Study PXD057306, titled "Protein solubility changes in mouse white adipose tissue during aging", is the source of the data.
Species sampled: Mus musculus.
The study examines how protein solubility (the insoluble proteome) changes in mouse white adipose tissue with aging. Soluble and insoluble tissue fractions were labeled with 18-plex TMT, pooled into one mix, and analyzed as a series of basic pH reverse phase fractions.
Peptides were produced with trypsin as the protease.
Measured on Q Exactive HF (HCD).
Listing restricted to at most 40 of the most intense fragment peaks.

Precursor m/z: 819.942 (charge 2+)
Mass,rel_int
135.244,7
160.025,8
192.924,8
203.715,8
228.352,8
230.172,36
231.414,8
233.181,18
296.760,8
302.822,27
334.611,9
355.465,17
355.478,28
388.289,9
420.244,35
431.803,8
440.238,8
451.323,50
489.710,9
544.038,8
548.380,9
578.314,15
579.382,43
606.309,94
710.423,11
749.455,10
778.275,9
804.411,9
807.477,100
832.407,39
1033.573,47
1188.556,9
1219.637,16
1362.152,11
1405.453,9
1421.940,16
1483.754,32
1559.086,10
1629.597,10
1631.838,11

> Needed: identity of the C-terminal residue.
K, lysine.

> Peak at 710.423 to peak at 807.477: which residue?
Observed 97.054, residue mass 97.053, matched to proline (P).

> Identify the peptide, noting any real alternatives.
1. (tmtpro)-DGEPEPMQK(tmtpro) | 99%

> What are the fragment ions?
- b1, 420.24
- y1, 451.32
- a3, 578.31
- y2, 579.38
- b3, 606.31
- y3, 710.42
- a5, 804.41
- y4, 807.48
- b5, 832.41
- y6, 1033.57
- b8, 1188.56
- y8, 1219.64